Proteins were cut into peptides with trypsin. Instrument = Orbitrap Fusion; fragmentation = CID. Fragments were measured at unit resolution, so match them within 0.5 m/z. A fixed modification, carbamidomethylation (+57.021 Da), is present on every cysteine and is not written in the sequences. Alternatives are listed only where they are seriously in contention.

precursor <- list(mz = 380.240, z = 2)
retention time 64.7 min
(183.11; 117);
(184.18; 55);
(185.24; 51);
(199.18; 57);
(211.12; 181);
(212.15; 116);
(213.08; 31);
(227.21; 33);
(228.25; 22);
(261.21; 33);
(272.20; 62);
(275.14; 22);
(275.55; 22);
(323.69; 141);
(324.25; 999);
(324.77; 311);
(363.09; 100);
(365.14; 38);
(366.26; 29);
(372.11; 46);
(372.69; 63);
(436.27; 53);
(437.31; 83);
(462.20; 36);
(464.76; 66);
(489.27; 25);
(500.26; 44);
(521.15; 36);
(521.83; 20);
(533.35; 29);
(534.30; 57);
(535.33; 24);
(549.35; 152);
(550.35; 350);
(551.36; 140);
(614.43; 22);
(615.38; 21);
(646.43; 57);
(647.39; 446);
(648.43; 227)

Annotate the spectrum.
365.14 is y3 +AFK, 436.27 is y4 +A, 549.35 is y5 +I, 275.14 is y5++, 646.43 is y6 +P, 323.69 is y6++, 211.12 is b2 +LP, 324.25 is b3 +I, 183.11 is a2

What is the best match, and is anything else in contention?
1. LPIAAFK 95%

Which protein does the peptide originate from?
ABC transporter domain-containing protein (AB1Y20_007515, A0AB34IVG1), residues 220 to 226; it is shared, with other genes numbering 1.